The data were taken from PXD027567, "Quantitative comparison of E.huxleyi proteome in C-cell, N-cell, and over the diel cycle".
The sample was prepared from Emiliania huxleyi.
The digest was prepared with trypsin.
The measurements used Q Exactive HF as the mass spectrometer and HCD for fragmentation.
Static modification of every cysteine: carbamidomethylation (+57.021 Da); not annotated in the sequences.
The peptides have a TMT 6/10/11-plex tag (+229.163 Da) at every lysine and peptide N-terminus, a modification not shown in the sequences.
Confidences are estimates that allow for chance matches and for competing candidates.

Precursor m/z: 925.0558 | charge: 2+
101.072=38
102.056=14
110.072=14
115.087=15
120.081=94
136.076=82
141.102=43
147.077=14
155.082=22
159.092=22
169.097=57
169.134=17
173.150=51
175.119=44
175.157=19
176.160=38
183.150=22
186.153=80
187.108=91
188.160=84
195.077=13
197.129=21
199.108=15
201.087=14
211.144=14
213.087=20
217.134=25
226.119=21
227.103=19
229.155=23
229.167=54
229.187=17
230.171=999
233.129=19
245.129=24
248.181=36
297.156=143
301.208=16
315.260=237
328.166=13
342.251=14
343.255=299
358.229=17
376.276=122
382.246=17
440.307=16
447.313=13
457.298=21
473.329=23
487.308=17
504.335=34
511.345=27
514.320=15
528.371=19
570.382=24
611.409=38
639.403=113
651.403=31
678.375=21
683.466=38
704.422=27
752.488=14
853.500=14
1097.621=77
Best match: LPAQIPFTTFQK, probability 99%
Mass error: +3.0 ppm; Matched intensity: 63%; Cleavages seen: 9 of 11; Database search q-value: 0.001
Ions assigned: immonium Q 101.072, immonium F 120.081, tag ion 230.171, internal PAQ 297.156, a_1 315.260, b_1 343.255, y_1 376.276, b_2 440.307, y_2-NH3 487.308, y_2 504.335, b_3 511.345, a_4 611.409, b_4 639.403, y_3 651.403, b_5 752.488, y_5 853.500, y_7 1097.621